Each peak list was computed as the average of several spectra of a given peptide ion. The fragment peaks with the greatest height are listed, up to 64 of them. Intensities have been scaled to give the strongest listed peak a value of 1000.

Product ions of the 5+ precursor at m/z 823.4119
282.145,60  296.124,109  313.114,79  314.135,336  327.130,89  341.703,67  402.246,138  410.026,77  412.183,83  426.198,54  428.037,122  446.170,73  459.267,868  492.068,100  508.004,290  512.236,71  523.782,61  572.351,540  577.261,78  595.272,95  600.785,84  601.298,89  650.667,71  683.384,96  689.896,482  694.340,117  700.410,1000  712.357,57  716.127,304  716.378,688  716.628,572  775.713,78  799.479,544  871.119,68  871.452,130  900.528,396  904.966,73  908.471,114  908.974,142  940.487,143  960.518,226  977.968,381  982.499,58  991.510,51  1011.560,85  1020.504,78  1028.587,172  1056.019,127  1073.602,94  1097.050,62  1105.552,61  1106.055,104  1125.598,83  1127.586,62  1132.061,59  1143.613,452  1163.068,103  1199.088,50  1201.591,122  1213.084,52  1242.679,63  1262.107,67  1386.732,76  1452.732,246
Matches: {"ETTPTTVNGGTVHFKGEVVNAAC[Carbamidomethyl]AVDAGSVDQTVQLGQVR": "90%"}
Modifications: carbamidomethylation on C23 | Calculated monoisotopic mass: 4112.0233 Da | Explained intensity: 46% | Residues the ladder does not order: E1-A22, C23-A27, G28-S29, Q38-R40
Identified fragments: 700.410 = y6, 459.267 = y4, 799.479 = y7, 572.351 = y5, 1143.613 = y10, 900.528 = y8, 314.135 = b3-H2O, 1028.587 = y9, 402.246 = y3, 1106.055 = b22++, 683.384 = y6-NH3, 1011.560 = y9-NH3, 1125.598 = y10-H2O, 1386.732 = y13, 446.170 = C[Carbamidomethyl]AVD internal, 512.236 = b5-H2O, 1262.107 = b25-H2O++, 1242.679 = y11, 1097.050 = b22-H2O++, 712.357 = b7-H2O, 1213.084 = b24-NH3++

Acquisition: Sample species: Escherichia coli. Fragmentation = HCD.